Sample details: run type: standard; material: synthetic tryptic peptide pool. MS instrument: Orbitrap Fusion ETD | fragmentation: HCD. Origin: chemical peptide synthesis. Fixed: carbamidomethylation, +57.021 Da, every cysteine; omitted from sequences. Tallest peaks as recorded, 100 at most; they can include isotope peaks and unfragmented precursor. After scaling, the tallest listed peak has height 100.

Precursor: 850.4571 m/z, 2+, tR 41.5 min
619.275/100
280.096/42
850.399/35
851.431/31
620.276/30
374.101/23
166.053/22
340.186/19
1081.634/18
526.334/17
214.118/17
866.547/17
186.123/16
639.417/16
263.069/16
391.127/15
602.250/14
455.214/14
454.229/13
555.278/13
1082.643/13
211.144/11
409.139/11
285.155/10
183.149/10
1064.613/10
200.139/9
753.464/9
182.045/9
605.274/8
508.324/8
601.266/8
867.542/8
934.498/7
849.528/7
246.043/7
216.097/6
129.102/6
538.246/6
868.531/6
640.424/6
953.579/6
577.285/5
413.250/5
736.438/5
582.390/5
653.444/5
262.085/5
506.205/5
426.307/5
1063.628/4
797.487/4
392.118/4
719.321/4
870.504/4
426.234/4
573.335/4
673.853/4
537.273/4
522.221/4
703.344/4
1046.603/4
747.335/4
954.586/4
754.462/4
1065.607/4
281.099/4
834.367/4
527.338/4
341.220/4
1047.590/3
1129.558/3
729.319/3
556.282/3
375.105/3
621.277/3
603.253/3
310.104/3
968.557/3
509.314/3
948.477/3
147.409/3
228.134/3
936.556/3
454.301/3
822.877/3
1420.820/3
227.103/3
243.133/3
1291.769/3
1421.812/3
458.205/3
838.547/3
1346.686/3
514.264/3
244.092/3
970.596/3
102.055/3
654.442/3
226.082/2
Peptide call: NVAKLLNISQPLENM[Oxidation] 99%
Modifications: oxidation on M15
Calculated mass: 1698.8975 Da
Precursor error: +1.3 ppm
Explained intensity: 71%
Backbone bonds with an ion: 13 of 14
Precursor neutral mass: 1698.900 Da
Cleavage: one end was not made by the enzyme
Residues the ladder does not order: N1-V2
Fragment annotation:
y5: 619.275
y2: 280.096
y5 isotope: 620.276
y1: 166.053
internal-PLE: 340.186
b10: 1081.634
b5: 526.334
b2: 214.118
b8: 866.547
a2: 186.123
b6: 639.417
y2-NH3: 263.069
y3-H2O: 391.127
y5-NH3: 602.250
internal-PLEN: 454.229
y5-CH4SO: 555.278
b10 isotope: 1082.643
internal-PL: 211.144
y3: 409.139
b3: 285.155
internal-PL-CO: 183.149
b10-NH3: 1064.613
internal-AK: 200.139
b7: 753.464
b5-H2O: 508.324
y5-H2O: 601.266
b8 isotope: 867.542
y2-CH4SO: 216.097
b8 2nd isotope: 868.531
b6 isotope: 640.424
b9: 953.579
b4: 413.250
b7-NH3: 736.438
y2-H2O: 262.085
internal-AKLL: 426.307
b10-H2O: 1063.628
internal-ISQP: 426.234
y4: 522.221
y6: 747.335
b9 isotope: 954.586
b7 isotope: 754.462
b10-NH3 isotope: 1065.607
y2 isotope: 281.099
y7: 834.367
b5 isotope: 527.338
internal-LLN: 341.220
y6-H2O: 729.319
y5-CH4SO isotope: 556.282
y5 2nd isotope: 621.277
y5-NH3 isotope: 603.253
internal-LN: 228.134
b9-NH3: 936.556
internal-LLNI: 454.301
b13: 1420.820
internal-LE: 243.133
b12: 1291.769
b13 isotope: 1421.812
a8: 838.547
internal-EN: 244.092
E immonium: 102.055
internal-EN-H2O: 226.082